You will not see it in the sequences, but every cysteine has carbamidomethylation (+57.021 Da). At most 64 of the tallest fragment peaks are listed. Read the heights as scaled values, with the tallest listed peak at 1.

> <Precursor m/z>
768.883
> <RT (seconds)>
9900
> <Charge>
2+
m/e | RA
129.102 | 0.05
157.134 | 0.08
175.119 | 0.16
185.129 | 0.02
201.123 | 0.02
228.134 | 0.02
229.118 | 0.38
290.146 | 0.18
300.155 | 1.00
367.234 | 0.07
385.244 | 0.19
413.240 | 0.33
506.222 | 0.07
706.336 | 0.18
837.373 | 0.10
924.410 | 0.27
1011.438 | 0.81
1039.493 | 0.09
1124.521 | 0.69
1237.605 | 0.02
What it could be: {"IDAILSSMSITDDR": "confident, 99%"}
Modified residues: none; Molecular formula: C63H109N17O25S; Matched intensity: 95%; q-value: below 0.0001; Observed mass: 1535.751 Da; Order not fixed by the main ion series: I1-D2, S9-I10, T11-D12
Marked peaks: b3 300.155, y9 1011.438, y10 1124.521, b2 229.118, b4 413.240, y8 924.410, a4 385.244, y2 290.146, y6 706.336, y1 175.119, y7 837.373, internal-AI-CO 157.134, y4 506.222, y11 1237.605, a2 201.123, internal-AI 185.129

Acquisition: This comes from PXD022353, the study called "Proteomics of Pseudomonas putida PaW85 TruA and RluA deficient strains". Organism(s): Pseudomonas putida KT2440. Experimental condition: strain: PaW85 (KT2440 isogenic); material: whole cells; genotype: truA deletion; medium: M9 glucose + casamino acids; time: mid-log phase. Protein digestion was performed with trypsin. These spectra were measured on LTQ Orbitrap XL.